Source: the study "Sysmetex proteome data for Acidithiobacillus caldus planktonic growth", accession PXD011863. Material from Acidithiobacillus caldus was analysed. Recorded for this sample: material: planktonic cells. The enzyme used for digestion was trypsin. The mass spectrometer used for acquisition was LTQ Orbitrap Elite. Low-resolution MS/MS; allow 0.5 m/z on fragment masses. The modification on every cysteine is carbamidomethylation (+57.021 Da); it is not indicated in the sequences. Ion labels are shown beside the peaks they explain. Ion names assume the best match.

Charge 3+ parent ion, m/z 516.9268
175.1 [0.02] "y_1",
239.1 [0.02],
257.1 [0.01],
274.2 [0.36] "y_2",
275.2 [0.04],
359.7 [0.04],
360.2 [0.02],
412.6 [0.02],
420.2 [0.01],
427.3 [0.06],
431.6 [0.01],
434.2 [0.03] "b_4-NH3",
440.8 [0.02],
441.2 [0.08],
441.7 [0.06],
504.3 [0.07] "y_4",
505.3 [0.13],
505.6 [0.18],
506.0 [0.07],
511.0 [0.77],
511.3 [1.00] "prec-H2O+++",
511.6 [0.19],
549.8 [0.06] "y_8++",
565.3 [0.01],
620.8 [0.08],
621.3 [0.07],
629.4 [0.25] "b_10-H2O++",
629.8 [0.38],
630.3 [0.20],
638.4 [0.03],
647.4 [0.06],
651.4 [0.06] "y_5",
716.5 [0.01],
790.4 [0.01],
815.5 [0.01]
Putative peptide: QQGHRQYFTEVR
Probability correct: 0.99
Formula: C67H101N23O20 | Calculated mass: 1547.7593 Da | Mass error: -0.5 ppm | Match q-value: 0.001 | Organism: Acidithiobacillus caldus | Observed mass: 1547.759 Da | Stretches of unproven order: Q1-H4, R5-Y7, T9-E10